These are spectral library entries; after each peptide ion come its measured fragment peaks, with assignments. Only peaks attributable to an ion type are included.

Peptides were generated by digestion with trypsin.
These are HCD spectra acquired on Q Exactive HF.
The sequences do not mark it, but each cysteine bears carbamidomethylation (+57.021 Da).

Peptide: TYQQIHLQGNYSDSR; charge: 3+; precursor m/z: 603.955
mz 101.071 abund 9 [Imm-Q] / mz 110.072 abund 6 [Imm-H] / mz 136.076 abund 26 [Imm-Y] / mz 175.119 abund 5 [y1]
mz 237.123 abund 100 [a2] / mz 251.151 abund 5 [int. IH] / mz 257.125 abund 8 [int. QQ] / mz 262.151 abund 33 [y2]
mz 265.118 abund 12 [b2] / mz 379.210 abund 3 [int. QIH] / mz 464.212 abund 5 [y4] / mz 588.775 abund 11 [y10++]
mz 645.315 abund 8 [y11++] / mz 700.836 abund 7 [y12-NH3++] / mz 764.372 abund 18 [y13-H2O++] / mz 764.864 abund 29 [y13-NH3++]
mz 773.378 abund 13 [y13++] / mz 798.334 abund 15 [y7] / mz 854.904 abund 3 [y14++] / mz 926.400 abund 10 [y8]
mz 1039.479 abund 10 [y9] / mz 1176.541 abund 6 [y10]
Estimated probability: 99%

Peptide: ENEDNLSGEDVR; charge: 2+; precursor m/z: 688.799
mz 102.055 abund 14 [a1] / mz 175.119 abund 12 [y1] / mz 226.082 abund 25 [b2-H2O] / mz 227.066 abund 3 [b2-NH3]
mz 244.093 abund 16 [b2] / mz 274.187 abund 50 [y2] / mz 355.125 abund 13 [b3-H2O] / mz 359.120 abund 3 [int. NED]
mz 389.215 abund 13 [y3] / mz 470.152 abund 4 [b4-H2O] / mz 518.259 abund 6 [y4] / mz 575.277 abund 39 [y5]
mz 584.197 abund 9 [b5-H2O] / mz 585.185 abund 4 [b5-NH3] / mz 662.310 abund 100 [y6] / mz 697.277 abund 19 [b6-H2O]
mz 775.399 abund 31 [y7] / mz 889.437 abund 16 [y8] / mz 1004.464 abund 24 [y9] / mz 1133.507 abund 14 [y10]
Estimated probability: 99%

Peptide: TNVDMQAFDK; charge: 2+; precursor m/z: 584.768
mz 120.081 abund 3 [Imm-F] / mz 129.102 abund 8 [y1-H2O] / mz 130.087 abund 2 [y1-NH3] / mz 147.112 abund 8 [y1]
mz 188.103 abund 8 [a2] / mz 198.086 abund 6 [b2-H2O] / mz 199.071 abund 7 [b2-NH3] / mz 216.098 abund 100 [b2]
mz 260.106 abund 2 [int. MQ] / mz 262.140 abund 16 [y2] / mz 298.138 abund 4 [b3-NH3] / mz 315.166 abund 9 [b3]
mz 329.146 abund 2 [int. NVD] / mz 331.145 abund 4 [int. MQA] / mz 375.134 abund 6 [int. DMQ] / mz 409.206 abund 22 [y3]
mz 413.167 abund 12 [b4-NH3] / mz 446.170 abund 11 [int. DMQA] / mz 480.246 abund 28 [y4] / mz 591.277 abund 8 [y5-NH3]
mz 608.304 abund 10 [y5] / mz 739.341 abund 34 [y6] / mz 854.373 abund 61 [y7] / mz 953.439 abund 48 [y8]
mz 1067.480 abund 3 [y9]
Estimated probability: 99%

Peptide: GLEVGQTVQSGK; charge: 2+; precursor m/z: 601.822
mz 102.055 abund 11 [Imm-E] / mz 129.103 abund 3 [y1-H2O] / mz 143.118 abund 95 [a2] / mz 147.112 abund 2 [y1]
mz 171.113 abund 93 [b2] / mz 183.113 abund 10 [int. TV-H2O] / mz 201.123 abund 16 [int. TV] / mz 204.135 abund 5 [y2]
mz 211.107 abund 3 [int. EV-H2O] / mz 229.118 abund 8 [int. EV] / mz 285.154 abund 5 [int. VGQ] / mz 287.137 abund 2 [int. GQT]
mz 291.165 abund 32 [y3] / mz 300.156 abund 70 [b3] / mz 394.201 abund 2 [y8-NH3++] / mz 399.223 abund 5 [b4]
mz 401.212 abund 2 [y4-H2O] / mz 402.198 abund 9 [y4-NH3] / mz 419.224 abund 22 [y4] / mz 518.296 abund 13 [y5]
mz 592.822 abund 3 [precursor-H2O++] / mz 619.341 abund 26 [y6] / mz 730.376 abund 4 [y7-NH3] / mz 747.405 abund 11 [y7]
mz 786.405 abund 3 [y8-H2O] / mz 787.397 abund 5 [y8-NH3] / mz 804.421 abund 100 [y8] / mz 903.487 abund 52 [y9]
mz 1014.513 abund 4 [y10-H2O] / mz 1032.532 abund 15 [y10]
Estimated probability: 99%

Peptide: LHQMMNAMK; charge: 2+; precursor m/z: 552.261
mz 104.053 abund 10 [Imm-M] / mz 110.071 abund 33 [Imm-H] / mz 129.103 abund 21 [y1-H2O] / mz 130.086 abund 13 [y1-NH3]
mz 147.113 abund 23 [y1] / mz 223.155 abund 24 [a2] / mz 251.150 abund 100 [b2] / mz 266.124 abund 5 [int. HQ]
mz 278.153 abund 11 [y2] / mz 349.191 abund 5 [y3] / mz 379.208 abund 16 [b3] / mz 448.168 abund 3 [int. MMNA]
mz 463.235 abund 4 [y4] / mz 495.719 abund 48 [y8++] / mz 594.277 abund 3 [y5] / mz 641.283 abund 2 [b5]
mz 725.315 abund 22 [y6] / mz 755.332 abund 4 [b6] / mz 826.368 abund 11 [b7] / mz 836.346 abund 24 [y7-NH3]
mz 853.373 abund 47 [y7] / mz 990.427 abund 3 [y8]
Estimated probability: 99%

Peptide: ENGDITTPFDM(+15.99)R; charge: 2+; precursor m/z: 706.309
mz 104.053 abund 28 [Imm-M] / mz 175.119 abund 8 [y1] / mz 216.098 abund 42 [a2] / mz 226.082 abund 27 [b2-H2O]
mz 258.155 abund 16 [y2-CH4SO] / mz 283.103 abund 15 [b3-H2O] / mz 287.098 abund 13 [int. NGD] / mz 322.154 abund 29 [y2]
mz 398.130 abund 62 [b4-H2O] / mz 399.111 abund 14 [b4-NH3] / mz 416.140 abund 18 [b4] / mz 612.258 abund 8 [b6-H2O]
mz 617.301 abund 39 [y5-CH4SO] / mz 681.302 abund 100 [y5] / mz 718.350 abund 21 [y6-CH4SO] / mz 782.348 abund 39 [y6]
mz 819.405 abund 33 [y7-CH4SO] / mz 883.397 abund 71 [y7] / mz 996.478 abund 18 [y8] / mz 1104.534 abund 6 [y10-CH4SO]
mz 1168.533 abund 8 [y10]
Estimated probability: 99%